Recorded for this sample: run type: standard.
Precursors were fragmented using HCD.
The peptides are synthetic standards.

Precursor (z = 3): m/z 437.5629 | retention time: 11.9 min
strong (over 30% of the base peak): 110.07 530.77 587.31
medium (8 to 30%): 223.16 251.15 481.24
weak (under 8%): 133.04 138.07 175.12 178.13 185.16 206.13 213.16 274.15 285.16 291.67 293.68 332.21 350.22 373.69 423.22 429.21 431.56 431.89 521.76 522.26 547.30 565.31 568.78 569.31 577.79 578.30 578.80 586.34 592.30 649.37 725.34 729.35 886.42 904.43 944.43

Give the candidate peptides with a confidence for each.
HLVSQC[Carbamidomethyl]PTGRR [99%]

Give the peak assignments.
530.77 -> y9++, 587.31 -> y10++, 110.07 -> Imm-H, 223.16 -> a2, 251.15 -> b2, 481.24 -> y8++, 569.31 -> y5-NH3, 431.89 -> p-H2O+++ 13C, 431.56 -> p-H2O+++, 586.34 -> y5, 522.26 -> y9-NH3++, 332.21 -> b3-H2O, 175.12 -> y1, 350.22 -> b3, 565.31 -> b5, 133.04 -> Imm-C(cam), 521.76 -> y9-H2O++, 293.68 -> y5++, 185.16 -> int(LV-CO), 729.35 -> y6-NH3, 944.43 -> y8-NH3, 373.69 -> y6++, 285.16 -> y5-NH3++, 725.34 -> b6, 547.30 -> b5-H2O, 429.21 -> y7-NH3++, 274.15 -> b5-H2O++, 568.78 -> b10++, 213.16 -> int(LV)

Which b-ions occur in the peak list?
b2, b3, b5, b6 and b10.

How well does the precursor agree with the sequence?
The m/z calculates to 437.5631, so the error is -0.4 ppm.